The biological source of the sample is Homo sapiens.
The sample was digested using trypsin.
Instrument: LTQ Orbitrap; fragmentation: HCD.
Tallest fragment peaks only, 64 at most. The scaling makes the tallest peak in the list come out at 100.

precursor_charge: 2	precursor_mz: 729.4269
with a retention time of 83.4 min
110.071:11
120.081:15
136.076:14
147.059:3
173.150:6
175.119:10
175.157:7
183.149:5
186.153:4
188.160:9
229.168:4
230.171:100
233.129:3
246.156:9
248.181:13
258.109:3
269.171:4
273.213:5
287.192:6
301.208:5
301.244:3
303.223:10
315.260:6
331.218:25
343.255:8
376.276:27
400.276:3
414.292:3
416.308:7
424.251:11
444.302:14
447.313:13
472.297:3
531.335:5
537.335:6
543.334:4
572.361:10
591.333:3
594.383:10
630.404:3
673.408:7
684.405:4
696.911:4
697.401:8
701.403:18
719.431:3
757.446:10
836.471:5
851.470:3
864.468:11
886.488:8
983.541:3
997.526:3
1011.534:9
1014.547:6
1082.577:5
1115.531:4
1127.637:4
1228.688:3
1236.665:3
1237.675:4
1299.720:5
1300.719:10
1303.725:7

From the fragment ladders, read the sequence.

Converting the precursor at m/z 729.4269 (2+) to neutral mass gives 1456.839 Da.

Take water plus a proton (19.018) as the start and read the y series from the C-terminus:
y1 376.276: +357.258 = K(+229.16)
y2 447.313: +71.037 = A
y3 594.383: +147.070 = F
y4 757.446: +163.063 = Y
y5 886.488: +129.042 = E
y6 1014.547: +128.059 = Q
y7 1127.637: +113.090 = L/I
From the last y ion to the whole peptide (MH+): 330.21 = T with the terminal +229.16

The b series is read from the N-terminus and starts from a proton (1.007):
b1 331.218: +330.211 = T with the terminal +229.16
b2 444.302: +113.084 = L/I
b3 572.361: +128.059 = Q
b4 701.403: +129.042 = E
b5 864.468: +163.065 = Y
b6 1011.534: +147.066 = F
b7 1082.577: +71.043 = A
What remains between the final b ion and the whole peptide (MH+, less water)? 357.26 = K(+229.16)

The sequence assigned to this spectrum is [TMT6plex]-TIQEYFAK[TMT6plex], and its computed mass is 1456.833 Da. Note that the steps do not separate L from I.

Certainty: near certain, 99%
Annotation: 376.28 -> y1 | 447.31 -> y2 | 594.38 -> y3 | 757.45 -> y4 | 886.49 -> y5 | 1014.55 -> y6 | 1127.64 -> y7 | 331.22 -> b1 | 444.30 -> b2 | 572.36 -> b3 | 701.40 -> b4 | 864.47 -> b5 | 1011.53 -> b6 | 1082.58 -> b7 | 997.53 -> y6-NH3 | 303.22 -> a1 | 416.31 -> a2 | 673.41 -> a4 | 836.47 -> a5 | 983.54 -> a6 | 120.08 -> Imm-F | 136.08 -> Imm-Y | 230.17 -> cleaved tag